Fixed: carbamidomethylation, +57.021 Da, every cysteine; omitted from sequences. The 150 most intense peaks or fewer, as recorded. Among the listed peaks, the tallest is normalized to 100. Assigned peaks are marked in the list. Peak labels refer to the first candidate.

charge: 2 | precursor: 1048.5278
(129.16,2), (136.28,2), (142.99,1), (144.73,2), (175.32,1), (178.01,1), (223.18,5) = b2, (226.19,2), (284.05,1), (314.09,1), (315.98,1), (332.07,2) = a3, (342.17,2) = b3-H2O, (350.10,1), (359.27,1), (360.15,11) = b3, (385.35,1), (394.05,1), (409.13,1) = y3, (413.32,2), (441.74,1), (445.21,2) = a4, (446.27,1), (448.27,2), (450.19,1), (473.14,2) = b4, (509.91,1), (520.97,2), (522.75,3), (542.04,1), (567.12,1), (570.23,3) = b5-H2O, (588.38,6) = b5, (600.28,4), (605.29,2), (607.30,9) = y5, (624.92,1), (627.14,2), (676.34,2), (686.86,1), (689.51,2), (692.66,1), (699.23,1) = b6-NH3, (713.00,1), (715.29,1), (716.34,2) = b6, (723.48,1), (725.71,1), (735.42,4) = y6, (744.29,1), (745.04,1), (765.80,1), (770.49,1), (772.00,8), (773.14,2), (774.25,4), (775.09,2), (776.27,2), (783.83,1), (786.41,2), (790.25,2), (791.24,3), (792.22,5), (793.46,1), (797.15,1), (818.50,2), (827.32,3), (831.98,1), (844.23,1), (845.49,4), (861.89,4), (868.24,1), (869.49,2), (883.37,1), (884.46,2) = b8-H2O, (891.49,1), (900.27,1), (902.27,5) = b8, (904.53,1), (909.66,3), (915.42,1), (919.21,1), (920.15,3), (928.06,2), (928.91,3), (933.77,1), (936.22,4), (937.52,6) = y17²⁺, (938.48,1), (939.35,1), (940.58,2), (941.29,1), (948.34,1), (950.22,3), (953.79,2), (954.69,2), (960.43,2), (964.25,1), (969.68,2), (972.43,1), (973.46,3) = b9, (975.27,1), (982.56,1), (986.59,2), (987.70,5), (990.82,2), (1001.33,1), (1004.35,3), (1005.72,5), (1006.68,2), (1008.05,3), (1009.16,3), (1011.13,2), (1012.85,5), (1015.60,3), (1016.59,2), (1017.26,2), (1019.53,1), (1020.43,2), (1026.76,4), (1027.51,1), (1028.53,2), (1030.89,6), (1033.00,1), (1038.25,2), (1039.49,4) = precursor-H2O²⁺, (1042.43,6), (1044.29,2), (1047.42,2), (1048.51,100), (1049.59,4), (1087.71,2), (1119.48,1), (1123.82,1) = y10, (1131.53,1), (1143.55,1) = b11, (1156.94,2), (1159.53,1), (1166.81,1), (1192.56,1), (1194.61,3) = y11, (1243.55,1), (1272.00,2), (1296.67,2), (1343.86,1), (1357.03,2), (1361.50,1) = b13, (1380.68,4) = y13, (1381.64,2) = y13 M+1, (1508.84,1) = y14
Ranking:
  (fo)-GHHLDQGEAAVAFKPTPHR - highly likely, 85%
  something unlisted - less likely, 15%
Theoretical neutral mass: 2095.0348 Da
Precursor mass error: +3.0 ppm
Explained intensity: 20%
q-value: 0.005
Measured neutral mass: 2095.041 Da
Order not shown by the fragments: G1-H2, G7-E8, A10-V11, A12-F13, P15-T16, P17-R19

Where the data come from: Sample from Sus scrofa domesticus. Sample conditions: strain: Duroc; material: seminal plasma extracellular vesicles; method: nano-LC C18, Orbitrap Fusion Lumos, positive mode, data-dependent acquisition. Digest: trypsin. Precursors were fragmented using HCD. Fragment tolerance: 0.5 m/z.